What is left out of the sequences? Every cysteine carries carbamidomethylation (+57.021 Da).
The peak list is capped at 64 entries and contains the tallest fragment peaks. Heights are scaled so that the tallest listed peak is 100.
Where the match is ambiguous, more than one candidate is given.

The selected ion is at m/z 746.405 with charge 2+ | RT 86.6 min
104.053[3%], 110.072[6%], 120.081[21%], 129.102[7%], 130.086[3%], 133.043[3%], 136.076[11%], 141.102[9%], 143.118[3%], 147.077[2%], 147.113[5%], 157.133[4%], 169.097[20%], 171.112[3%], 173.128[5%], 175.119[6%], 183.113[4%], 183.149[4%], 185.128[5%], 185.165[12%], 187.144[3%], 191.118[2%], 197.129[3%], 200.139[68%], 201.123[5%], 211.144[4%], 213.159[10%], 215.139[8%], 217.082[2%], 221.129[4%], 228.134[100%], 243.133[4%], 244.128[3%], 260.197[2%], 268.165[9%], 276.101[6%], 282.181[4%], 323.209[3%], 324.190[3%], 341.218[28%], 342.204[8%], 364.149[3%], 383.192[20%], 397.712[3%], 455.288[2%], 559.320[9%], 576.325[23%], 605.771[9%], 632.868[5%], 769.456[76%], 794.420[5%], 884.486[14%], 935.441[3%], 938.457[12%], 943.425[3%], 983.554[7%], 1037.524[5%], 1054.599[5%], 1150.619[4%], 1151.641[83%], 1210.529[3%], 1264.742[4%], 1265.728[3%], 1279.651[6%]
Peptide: IVELVTQLEEYR (confidence 0.90)
Modified residues: none; Chemical formula: C67H110N16O22; Theoretical neutral mass: 1490.7981 Da; Explained intensity: 11%; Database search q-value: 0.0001; Measured neutral mass: 1490.795 Da; Residues whose order the peaks leave open: I1-V2, T6-Y11
Identified fragments: Imm-Y 136.076; y1 175.119; a2 185.165; b2 213.159; b3-H2O 324.190; b3 342.204; b4 455.288; y7 938.457; y8 1037.524; y9 1150.619; y10 1279.651
Another precursor seems to contribute: NIIPAVDPLPSLSR, 2+, precursor 746.43. Ions: b2 228.134; b3 341.218; y5 559.320; y7 769.456; y8 884.486; y9 983.554; y11 1151.641

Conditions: Sample organism: Giardia lamblia ATCC 50803. Proteomic comparison of two UV-mutagenesis-derived, in vitro selected metronidazole-resistant Giardia intestinalis lines (M1, M2) and a spontaneous sensitive revertant (M1NR) with their parental line WB-C6, to find changes underlying metronidazole resistance. Four replicates per line were grown without metronidazole; M1 was also grown with 20 µM metronidazole. Experimental condition: material: trophozoite cells; medium: TYI-S-33; strain: WB-C6; genotype: parental, metronidazole sensitive. Proteins were proteolysed with trypsin. MS instrument: Q Exactive Plus | fragmentation: HCD.